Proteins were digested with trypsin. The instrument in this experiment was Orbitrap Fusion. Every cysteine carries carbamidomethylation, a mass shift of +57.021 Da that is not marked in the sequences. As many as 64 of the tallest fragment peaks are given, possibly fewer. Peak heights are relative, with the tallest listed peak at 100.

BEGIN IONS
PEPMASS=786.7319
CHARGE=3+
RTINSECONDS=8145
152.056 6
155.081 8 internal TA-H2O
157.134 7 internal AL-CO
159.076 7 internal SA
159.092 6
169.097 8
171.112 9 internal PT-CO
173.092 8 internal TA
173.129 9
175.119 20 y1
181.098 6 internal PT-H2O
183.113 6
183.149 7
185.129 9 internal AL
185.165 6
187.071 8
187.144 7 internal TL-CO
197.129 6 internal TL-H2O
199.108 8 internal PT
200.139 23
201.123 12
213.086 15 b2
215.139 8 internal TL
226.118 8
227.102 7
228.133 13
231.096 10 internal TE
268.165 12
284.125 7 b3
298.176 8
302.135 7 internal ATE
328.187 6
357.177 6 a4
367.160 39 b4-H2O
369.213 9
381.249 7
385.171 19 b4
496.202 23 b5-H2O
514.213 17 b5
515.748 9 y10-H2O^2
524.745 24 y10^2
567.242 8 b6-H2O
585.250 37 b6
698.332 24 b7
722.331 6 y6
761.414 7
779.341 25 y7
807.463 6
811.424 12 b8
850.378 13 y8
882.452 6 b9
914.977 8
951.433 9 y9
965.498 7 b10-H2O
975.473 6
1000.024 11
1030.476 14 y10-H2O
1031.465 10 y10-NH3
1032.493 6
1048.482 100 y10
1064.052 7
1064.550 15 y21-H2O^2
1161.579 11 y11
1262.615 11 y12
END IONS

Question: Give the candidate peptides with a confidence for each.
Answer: [Gln->pyro-Glu]-QTATEALLATLTLPTAGCTQSAR, probability 0.90

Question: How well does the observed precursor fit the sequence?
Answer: m/z (calc) = 786.7372; error = -6.7 ppm.